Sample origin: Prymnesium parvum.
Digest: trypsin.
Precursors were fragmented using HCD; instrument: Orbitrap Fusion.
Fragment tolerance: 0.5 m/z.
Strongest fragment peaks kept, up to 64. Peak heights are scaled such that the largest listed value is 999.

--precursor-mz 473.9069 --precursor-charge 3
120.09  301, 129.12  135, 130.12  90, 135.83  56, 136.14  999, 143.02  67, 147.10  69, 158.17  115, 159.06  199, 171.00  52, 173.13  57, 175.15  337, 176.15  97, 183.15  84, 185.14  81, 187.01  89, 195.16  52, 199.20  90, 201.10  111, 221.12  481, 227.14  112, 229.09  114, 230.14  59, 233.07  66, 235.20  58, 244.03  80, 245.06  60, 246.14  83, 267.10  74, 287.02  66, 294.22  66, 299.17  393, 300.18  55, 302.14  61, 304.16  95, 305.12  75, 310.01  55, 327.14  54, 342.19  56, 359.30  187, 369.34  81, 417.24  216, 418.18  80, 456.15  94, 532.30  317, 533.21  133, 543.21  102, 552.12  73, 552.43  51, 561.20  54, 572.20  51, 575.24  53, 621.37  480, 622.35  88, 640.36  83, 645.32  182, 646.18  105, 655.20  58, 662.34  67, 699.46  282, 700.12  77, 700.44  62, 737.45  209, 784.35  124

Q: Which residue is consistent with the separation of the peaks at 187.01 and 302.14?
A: Delta = 115.13; match: aspartate (D) (residue mass 115.03).

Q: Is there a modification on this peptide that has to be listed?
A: No, none.

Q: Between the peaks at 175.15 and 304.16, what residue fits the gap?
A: Delta = 129.01; match: glutamate (E) (residue mass 129.04).

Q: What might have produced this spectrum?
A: DADKMTLLDIER
Confidence in the match: high

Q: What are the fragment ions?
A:
| m/z | ion |
|---|---|
| 159.06 | a(2) |
| 175.15 | y(1) |
| 187.01 | b(2) |
| 302.14 | b(3) |
| 304.16 | y(2) |
| 417.24 | y(3) |
| 418.18 | y(3) iso1 |
| 532.30 | y(4) |
| 533.21 | y(4) iso1 |
| 543.21 | b(5)-H2O |
| 561.20 | b(5) |
| 645.32 | y(5) |
| 662.34 | b(6) |

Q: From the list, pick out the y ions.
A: y1, y2, y3, y4 and y5.

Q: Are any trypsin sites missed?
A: 1 (after K4).

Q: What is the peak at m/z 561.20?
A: m/z: 561.20 | Ion: b(5) | Description: the first 5 residues (DADKM), charge 1+